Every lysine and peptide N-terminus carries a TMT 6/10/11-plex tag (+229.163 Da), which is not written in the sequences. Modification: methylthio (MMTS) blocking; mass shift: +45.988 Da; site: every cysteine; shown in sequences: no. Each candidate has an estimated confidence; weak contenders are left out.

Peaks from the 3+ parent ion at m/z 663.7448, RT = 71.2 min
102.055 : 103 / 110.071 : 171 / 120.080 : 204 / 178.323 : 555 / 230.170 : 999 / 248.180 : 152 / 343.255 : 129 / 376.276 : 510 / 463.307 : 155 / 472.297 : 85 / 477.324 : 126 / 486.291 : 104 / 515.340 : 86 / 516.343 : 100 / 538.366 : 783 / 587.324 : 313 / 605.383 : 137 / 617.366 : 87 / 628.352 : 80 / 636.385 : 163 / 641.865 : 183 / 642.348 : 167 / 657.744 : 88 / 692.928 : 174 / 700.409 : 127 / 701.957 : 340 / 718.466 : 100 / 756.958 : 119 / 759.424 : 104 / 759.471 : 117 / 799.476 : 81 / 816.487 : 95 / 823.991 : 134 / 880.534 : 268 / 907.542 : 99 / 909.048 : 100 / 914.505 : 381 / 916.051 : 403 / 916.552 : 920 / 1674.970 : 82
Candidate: LQ[+0.9840]DLVDKLQTK (0.99)
PTMs: deamidation on Q2
Error: -0.0 ppm
Source protein: Myosin-4 (Myh4, Q5SX39)
Position in protein: 1868-1878
Protein's organism: Mus musculus
Neutral mass: 1988.213 Da
Order not fixed by the main ion series: none
Marked peaks: 230.170 = whole tag, 343.255 = b1, 376.276 = y1, 472.297 = b2, 477.324 = y2, 538.366 = y5 2+, 587.324 = b3, 605.383 = y3, 636.385 = b7 2+, 657.744 = precursor-H2O 3+, 692.928 = b8 2+, 700.409 = b4, 701.957 = y8 2+, 718.466 = y4, 756.958 = b9 2+, 759.471 = y9 2+, 799.476 = b5, 823.991 = y10 2+, 914.505 = b6

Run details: The sample was sourced from Mus musculus. Recorded for this sample: strain: C57BL/6J; material: quadriceps muscle; extract: TiO2 phosphopeptide enrichment (acetyl-lysine flow-through); sex: female; mixed groups: young, aged, aged + Corylin, pooled reference. Digestion: trypsin. The spectra were recorded on Orbitrap Fusion Lumos.